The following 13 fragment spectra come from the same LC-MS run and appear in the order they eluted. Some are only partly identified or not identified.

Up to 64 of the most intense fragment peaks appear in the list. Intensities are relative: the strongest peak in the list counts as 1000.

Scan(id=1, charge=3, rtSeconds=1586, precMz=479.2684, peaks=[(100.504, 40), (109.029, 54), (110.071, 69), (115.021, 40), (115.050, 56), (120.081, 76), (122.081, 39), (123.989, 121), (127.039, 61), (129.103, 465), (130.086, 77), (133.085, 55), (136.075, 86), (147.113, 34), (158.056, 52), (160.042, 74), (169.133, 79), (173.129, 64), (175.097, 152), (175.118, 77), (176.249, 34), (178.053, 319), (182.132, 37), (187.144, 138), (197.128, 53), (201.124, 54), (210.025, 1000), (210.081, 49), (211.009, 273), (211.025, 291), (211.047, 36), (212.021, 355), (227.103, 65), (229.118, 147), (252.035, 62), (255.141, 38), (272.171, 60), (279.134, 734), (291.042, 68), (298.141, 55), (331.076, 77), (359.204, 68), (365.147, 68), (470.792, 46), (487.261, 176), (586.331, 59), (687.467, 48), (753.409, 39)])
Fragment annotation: y1 +R (175.118) | y2 +P (272.171) | y3 +S (359.204) | y4 +Q (487.261) | y5 +V (586.331) | b2 +ID (229.118) | b7 (753.409) | y2-17 (255.141) | a2 (201.124)
First choice: IDVKPEAPVQSPR (0.90)
Backbone bonds with an ion: 7 of 12

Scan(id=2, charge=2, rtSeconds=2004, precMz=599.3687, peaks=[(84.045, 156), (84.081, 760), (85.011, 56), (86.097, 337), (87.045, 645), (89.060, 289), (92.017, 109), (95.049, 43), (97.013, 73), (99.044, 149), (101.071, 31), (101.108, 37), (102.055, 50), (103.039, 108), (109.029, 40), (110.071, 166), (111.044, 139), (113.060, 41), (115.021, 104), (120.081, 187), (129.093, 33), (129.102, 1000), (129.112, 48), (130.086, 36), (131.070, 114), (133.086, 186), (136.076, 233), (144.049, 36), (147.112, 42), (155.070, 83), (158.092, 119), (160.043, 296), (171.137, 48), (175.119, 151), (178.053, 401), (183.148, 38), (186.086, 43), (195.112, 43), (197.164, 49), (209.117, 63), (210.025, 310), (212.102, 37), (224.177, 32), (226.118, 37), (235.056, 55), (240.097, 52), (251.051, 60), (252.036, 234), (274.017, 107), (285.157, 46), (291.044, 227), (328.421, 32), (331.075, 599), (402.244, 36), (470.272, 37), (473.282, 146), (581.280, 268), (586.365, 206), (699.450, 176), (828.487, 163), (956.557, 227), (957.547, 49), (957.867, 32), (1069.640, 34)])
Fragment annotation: y1 +R (175.119) | y3 +QV (402.244) | y4 +A (473.282) | y5 +L (586.365) | y6 +I (699.450) | y7 +E (828.487) | y8 +Q (956.557) | y9 +I (1069.640) | y1-17 (158.092) | y8-17(2+) (470.272) | b2-18 (224.177) | a1 (101.108) | E-18 immonium (84.045) | K-17 immonium (84.081) | L/I immonium (86.097) | Q immonium (101.071) | E immonium (102.055) | R immonium (129.112)
First choice: KIQEILAQVR (0.99)
Backbone bonds with an ion: 8 of 9

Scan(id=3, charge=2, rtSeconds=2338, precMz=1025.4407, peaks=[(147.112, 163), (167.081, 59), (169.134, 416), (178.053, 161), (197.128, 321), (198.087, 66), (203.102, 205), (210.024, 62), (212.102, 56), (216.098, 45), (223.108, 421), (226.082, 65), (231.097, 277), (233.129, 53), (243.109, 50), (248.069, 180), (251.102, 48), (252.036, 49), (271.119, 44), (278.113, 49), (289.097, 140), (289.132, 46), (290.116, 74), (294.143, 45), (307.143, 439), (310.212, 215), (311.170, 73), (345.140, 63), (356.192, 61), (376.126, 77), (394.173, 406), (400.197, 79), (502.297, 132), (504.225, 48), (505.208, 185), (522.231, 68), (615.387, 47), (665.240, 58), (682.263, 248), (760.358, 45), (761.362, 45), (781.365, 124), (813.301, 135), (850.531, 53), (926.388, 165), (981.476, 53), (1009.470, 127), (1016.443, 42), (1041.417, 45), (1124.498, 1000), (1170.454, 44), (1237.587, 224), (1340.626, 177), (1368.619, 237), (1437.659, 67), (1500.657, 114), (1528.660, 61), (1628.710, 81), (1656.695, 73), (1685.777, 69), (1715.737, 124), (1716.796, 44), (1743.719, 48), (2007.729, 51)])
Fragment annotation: y1 +K (147.112) | y2 +C(cam) (307.143) | y3 +S (394.173) | y4 +Q (522.231) | y5 +C(cam) (682.263) | y6 +M (813.301) | y7 +I (926.388) | y8 +D (1041.417) | y9 +E (1170.454) | b2 +SY (251.102) | b6 (781.365) | b8 +VE (1009.470) | b9 +D (1124.498) | b10 +I (1237.587) | b11 +M (1368.619) | b12 +C(cam) (1528.660) | b13 +Q (1656.695) | b14 +S (1743.719) | y2-18 (289.132) | y2-17 (290.116) | y4-18 (504.225) | y4-17 (505.208) | y5-17 (665.240) | a2 (223.108) | a8 (981.476) | a11 (1340.626) | a12 (1500.657) | a13 (1628.710) | a14 (1715.737) | p-18(2+) (1016.443) | int. QS-18 (198.087) | int. NP (212.102) | int. QS (216.098) | int. SC(cam) (248.069) | int. YN (278.113) | int. C(cam)Q (289.097) | int. C(cam)QS (376.126) | int. PYRVED (760.358)
First choice: SYNPYRVEDIMC(cam)QSC(cam)K (0.99)
Backbone bonds with an ion: 11 of 15

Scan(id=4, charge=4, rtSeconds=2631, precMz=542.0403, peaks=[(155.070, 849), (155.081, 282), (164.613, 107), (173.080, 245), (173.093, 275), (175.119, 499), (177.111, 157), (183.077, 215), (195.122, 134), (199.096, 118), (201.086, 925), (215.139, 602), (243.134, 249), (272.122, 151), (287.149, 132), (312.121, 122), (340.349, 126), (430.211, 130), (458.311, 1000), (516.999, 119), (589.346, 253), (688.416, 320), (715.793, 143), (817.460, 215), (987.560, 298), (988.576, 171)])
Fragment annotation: y1 +R (175.119) | y4 +GLI (458.311) | y5 +M (589.346) | y6 +V (688.416) | y7 +E (817.460) | y9 +GL (987.560) | b2 +IE (243.134) | a2 (215.139) | int. EA-28 (173.093) | int. EA-18 (183.077) | int. EA (201.086) | int. AEA (272.122)
First choice: IEAEAVNAKDHGLEVMGLIR (0.90)
Backbone bonds with an ion: 7 of 19

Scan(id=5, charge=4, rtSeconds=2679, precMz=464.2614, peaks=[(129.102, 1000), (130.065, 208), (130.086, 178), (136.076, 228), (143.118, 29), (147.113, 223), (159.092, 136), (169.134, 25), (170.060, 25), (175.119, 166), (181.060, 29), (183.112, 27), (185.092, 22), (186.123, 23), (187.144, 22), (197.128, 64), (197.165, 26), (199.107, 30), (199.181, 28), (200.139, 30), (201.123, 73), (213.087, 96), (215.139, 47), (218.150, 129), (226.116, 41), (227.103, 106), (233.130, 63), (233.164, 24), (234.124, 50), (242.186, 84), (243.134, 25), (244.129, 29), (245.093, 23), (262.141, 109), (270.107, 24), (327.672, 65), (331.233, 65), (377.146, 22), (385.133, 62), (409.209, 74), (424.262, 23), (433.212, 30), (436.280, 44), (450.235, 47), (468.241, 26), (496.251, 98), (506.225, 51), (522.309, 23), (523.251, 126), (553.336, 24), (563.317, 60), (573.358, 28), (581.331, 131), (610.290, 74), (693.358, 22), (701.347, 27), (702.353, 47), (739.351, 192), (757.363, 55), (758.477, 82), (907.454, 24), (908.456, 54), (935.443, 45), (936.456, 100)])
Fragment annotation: y1 +K (147.113) | y2 +A (218.150) | y3 +L (331.233) | y5 +EI (573.358) | y7 +GK (758.477) | y8(2+) +L (436.280) | y10(2+) +GD (522.309) | y1-18 (129.102) | y1-17 (130.086) | y2-18 (200.139) | y2-17 (201.123) | b4-18 (468.241) | b5-18 (581.331)
First choice: EDLKIPDGDLGKEILAK (0.45); EDLKIPDGDLGKEIIAK (0.45)
Mass alone cannot separate the I and L versions.

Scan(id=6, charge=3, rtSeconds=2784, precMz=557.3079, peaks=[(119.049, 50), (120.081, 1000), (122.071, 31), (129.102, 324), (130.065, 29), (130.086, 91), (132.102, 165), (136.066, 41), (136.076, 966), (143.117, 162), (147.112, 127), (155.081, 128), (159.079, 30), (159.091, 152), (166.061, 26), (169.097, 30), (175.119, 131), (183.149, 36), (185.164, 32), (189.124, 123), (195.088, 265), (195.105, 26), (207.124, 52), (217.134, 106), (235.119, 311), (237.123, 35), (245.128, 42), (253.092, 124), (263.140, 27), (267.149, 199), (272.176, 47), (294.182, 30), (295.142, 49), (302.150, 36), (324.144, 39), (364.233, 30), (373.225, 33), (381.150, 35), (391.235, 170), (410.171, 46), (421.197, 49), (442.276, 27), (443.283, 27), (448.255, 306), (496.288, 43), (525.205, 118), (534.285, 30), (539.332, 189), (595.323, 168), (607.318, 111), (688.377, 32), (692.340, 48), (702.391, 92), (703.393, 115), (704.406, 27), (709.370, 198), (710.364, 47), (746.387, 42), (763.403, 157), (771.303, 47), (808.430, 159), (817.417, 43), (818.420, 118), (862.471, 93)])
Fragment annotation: y1 +K (147.112) | y2 +F (294.182) | y3 +P (391.235) | y4 +G (448.255) | y5 +F (595.323) | y6 +N (709.370) | y7 +V (808.430) | b3 +LLH (364.233) | b5 +DQ (607.318) | b7 +VG (763.403) | b8 +V (862.471) | y1-18 (129.102) | y1-17 (130.086) | y3-18 (373.225) | y6-17 (692.340) | b6-18 (688.377) | b7-17 (746.387) | int. FGP (302.150) | int. HDQ (381.150) | F immonium (120.081)
First choice: LLHDQVGVVNFGPFK (0.99)
Backbone bonds with an ion: 10 of 14

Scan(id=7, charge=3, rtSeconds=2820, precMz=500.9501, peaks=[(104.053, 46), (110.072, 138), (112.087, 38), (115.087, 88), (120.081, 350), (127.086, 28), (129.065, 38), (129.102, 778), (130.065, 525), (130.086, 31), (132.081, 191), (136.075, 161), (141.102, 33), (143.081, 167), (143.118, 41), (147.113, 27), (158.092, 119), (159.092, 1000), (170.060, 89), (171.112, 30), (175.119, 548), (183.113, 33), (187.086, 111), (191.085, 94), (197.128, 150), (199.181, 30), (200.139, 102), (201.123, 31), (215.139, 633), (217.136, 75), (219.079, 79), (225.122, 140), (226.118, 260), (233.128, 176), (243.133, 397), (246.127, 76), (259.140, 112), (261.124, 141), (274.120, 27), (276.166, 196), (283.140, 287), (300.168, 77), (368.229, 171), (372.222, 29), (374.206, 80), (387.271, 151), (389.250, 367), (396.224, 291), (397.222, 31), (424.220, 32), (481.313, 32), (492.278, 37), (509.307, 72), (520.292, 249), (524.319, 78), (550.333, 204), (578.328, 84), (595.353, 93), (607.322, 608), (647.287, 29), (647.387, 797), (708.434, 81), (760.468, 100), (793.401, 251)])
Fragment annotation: y1 +R (175.119) | y2 +T (276.166) | y3 +I (389.250) | y4 +M (520.292) | y5 +S (607.322) | y6 +W (793.401) | b2 +AK (200.139) | b6 (595.353) | b7 +I (708.434) | y1-17 (158.092) | y2-17 (259.140) | y3-17 (372.222) | b2-17 (183.113) | b5-17(2+) (233.128) | b6-17 (578.328) | int. PQG (283.140) | int. PQGI (396.224) | int. PQGII (509.307) | M immonium (104.053) | R-17 immonium (112.087) | W immonium (159.092)
First choice: AKPQGIIWSMITR (0.99)
Backbone bonds with an ion: 8 of 12

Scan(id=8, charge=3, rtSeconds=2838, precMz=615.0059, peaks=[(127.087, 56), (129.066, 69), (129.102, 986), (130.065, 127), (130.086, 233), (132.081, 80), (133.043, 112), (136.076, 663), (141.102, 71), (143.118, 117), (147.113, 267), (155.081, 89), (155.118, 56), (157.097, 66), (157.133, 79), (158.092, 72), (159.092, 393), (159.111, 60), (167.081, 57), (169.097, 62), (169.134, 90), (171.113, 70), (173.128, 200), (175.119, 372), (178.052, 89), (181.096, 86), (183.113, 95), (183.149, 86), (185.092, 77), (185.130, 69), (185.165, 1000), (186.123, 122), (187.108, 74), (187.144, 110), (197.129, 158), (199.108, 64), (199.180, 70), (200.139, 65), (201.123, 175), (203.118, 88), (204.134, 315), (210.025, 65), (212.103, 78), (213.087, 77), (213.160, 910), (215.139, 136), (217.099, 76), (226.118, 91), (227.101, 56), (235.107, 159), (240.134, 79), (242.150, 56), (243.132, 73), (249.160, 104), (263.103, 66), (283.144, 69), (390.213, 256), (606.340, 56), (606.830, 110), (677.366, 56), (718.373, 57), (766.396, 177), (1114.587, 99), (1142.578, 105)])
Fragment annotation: y1 +K (147.113) | y2 +G (204.134) | y3 +W (390.213) | y6 +SSL (677.366) | y14(2+) (766.396) | b2 +VL (213.160) | y1-18 (129.102) | y1-17 (130.086) | y2-18 (186.123) | y2-17 (187.108) | a2 (185.165) | W immonium (159.092)
First choice: VLVPSTDRNALSSLWGK (0.90)
Backbone bonds with an ion: 6 of 16

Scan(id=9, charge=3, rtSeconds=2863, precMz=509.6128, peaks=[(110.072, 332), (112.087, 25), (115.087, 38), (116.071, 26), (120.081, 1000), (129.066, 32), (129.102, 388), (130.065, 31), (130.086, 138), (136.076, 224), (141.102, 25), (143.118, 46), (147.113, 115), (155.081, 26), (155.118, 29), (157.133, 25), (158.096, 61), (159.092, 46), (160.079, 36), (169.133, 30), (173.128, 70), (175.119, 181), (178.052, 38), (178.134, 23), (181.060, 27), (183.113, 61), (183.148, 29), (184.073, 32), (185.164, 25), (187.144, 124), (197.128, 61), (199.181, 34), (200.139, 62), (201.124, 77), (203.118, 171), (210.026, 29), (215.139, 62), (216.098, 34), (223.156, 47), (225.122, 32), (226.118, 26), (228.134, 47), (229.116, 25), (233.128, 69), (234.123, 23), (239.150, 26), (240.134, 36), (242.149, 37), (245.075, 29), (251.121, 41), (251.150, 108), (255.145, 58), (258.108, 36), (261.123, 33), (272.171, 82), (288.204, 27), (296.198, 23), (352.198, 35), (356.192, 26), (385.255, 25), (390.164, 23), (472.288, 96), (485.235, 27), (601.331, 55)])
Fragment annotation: y1 +R (175.119) | y2 +P (272.171) | y3 +L (385.255) | y4 +S (472.288) | y5 +E (601.331) | b2 +NL (228.134) | b3 +Q (356.192) | b4 +E (485.235) | y2-17 (255.145) | a2 (200.139) | R-17 immonium (112.087)
First choice: NLQELISQESLPR (0.90)
Backbone bonds with an ion: 8 of 12

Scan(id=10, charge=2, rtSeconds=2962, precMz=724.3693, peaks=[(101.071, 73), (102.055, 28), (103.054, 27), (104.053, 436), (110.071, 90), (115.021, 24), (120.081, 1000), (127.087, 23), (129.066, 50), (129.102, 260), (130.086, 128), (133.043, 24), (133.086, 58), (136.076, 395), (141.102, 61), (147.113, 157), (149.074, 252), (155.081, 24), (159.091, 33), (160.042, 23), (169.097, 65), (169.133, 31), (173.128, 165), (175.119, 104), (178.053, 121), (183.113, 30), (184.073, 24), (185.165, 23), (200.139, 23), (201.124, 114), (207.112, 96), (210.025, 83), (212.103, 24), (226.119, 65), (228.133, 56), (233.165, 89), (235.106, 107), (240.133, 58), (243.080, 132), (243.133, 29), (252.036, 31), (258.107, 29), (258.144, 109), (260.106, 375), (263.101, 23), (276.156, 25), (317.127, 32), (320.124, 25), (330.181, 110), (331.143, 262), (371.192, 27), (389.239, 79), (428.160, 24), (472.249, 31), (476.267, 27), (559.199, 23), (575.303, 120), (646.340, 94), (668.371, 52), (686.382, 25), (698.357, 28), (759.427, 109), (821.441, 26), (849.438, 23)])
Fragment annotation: y1 +K (147.113) | y2 +E (276.156) | y3 +L (389.239) | y5 +GE (575.303) | y6 +A (646.340) | y7 +L (759.427) | b2 +MQ (260.106) | b3 +A (331.143) | y1-18 (129.102) | y1-17 (130.086) | y2-18 (258.144) | b2-17 (243.080) | b5-17 (559.199) | int. AGE (258.107) | int. AMN (317.127) | int. LAGE (371.192) | Q immonium (101.071) | E immonium (102.055) | M immonium (104.053)
First choice: MQAMNILAGELEK (0.99)
Backbone bonds with an ion: 8 of 12

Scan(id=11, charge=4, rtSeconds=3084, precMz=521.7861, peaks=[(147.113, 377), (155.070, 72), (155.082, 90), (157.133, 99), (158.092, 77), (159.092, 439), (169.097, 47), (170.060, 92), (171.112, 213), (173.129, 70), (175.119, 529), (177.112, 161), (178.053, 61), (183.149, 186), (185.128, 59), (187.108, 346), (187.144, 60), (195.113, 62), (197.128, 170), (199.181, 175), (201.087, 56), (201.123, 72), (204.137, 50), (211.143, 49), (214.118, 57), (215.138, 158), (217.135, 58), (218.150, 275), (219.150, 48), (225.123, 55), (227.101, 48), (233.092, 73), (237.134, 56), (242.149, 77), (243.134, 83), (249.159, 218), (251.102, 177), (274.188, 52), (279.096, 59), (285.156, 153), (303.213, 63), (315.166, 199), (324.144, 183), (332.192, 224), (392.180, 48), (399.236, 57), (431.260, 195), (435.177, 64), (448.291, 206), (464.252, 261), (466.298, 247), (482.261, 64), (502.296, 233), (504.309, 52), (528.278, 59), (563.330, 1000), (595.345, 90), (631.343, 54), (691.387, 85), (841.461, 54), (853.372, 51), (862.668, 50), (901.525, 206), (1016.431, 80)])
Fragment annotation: y1 +K (147.113) | y2 +A (218.150) | y3 +N (332.192) | y4 +V (431.260) | y5 +A (502.296) | y6 +E (631.343) | b2 +EL (243.134) | b13(3+) (528.278) | y2-17 (201.123) | y3-17 (315.166) | b2-18 (225.123) | b3-18(2+) (177.112) | b4-18 (466.298) | b5-18 (595.345) | a2 (215.138) | int. AVN (285.156) | int. IER (399.236) | y2 13C (219.150)
First choice: ELKLEEIERIEAEAVNAK (0.90)
Backbone bonds with an ion: 7 of 17

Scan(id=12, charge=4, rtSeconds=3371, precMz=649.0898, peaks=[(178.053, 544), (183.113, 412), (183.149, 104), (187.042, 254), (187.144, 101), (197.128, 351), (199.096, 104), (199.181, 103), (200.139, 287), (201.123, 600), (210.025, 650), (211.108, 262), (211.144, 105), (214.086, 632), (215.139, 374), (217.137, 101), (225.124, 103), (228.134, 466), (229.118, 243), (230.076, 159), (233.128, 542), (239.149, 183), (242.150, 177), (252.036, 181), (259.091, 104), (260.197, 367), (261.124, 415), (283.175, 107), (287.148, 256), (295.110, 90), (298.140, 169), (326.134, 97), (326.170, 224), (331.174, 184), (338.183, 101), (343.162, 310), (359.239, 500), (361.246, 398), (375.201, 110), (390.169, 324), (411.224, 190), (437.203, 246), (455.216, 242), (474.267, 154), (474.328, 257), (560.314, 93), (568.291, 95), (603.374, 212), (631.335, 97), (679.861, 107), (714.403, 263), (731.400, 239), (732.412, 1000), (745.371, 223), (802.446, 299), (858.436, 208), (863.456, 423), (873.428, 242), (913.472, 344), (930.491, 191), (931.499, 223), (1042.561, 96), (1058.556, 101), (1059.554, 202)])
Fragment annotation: y2 +LK (260.197) | y3 +T (361.246) | y4 +L (474.328) | y5 +E (603.374) | y6 +E (732.412) | y7 +M (863.456) | b2 +FM(ox) (295.110) | b6 (745.371) | b7 +Q (873.428) | y6-18 (714.403) | b5-64 (568.291) | int. SLH (338.183) | int. PYE (390.169)
First choice: FM(ox)SLHLQKPYEINLMEELTLK (0.99)
Backbone bonds with an ion: 9 of 20 | Organism: Xenopus laevis

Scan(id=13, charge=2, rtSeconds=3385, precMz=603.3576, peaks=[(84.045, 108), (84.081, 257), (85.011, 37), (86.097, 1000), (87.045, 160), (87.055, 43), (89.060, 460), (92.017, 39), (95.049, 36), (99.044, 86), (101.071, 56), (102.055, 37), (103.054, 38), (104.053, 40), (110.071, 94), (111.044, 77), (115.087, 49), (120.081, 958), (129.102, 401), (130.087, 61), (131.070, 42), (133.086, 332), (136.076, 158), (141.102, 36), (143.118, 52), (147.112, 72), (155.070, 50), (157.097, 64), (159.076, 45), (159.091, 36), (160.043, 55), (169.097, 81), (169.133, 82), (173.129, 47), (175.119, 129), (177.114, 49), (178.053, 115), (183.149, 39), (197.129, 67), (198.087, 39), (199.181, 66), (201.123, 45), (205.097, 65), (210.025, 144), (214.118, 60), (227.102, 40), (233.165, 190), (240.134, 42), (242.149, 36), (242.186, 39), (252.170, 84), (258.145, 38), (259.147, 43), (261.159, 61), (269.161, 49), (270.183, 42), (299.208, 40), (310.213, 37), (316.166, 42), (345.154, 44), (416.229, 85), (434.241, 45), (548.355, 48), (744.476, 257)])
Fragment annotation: y1 +R (175.119) | y4 +LFL (548.355) | y6 +PV (744.476) | b2 +FG (205.097) | b4-18 (345.154) | int. TGV-18 (240.134) | int. TGV (258.145) | int. PVL (310.213) | L/I immonium (86.097) | F immonium (120.081)
First choice: FGTGVPVLFLR (0.90)
Backbone bonds with an ion: 4 of 10

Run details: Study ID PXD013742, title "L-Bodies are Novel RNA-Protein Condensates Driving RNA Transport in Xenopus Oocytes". Biological source: Xenopus laevis. Formaldehyde cross-linked oocyte lysate, Sephacryl S400 size-exclusion, immunoprecipitation of void fractions, tryptic digestion, C18 Sep-Pak desalting; 90 min reversed-phase C18 gradient on Agilent 1200 HPLC with Q Exactive Plus. Sample conditions: material: oocyte lysate, cross-linked, size-exclusion void-volume fractions; time: stage II oocyte. Protease used: trypsin.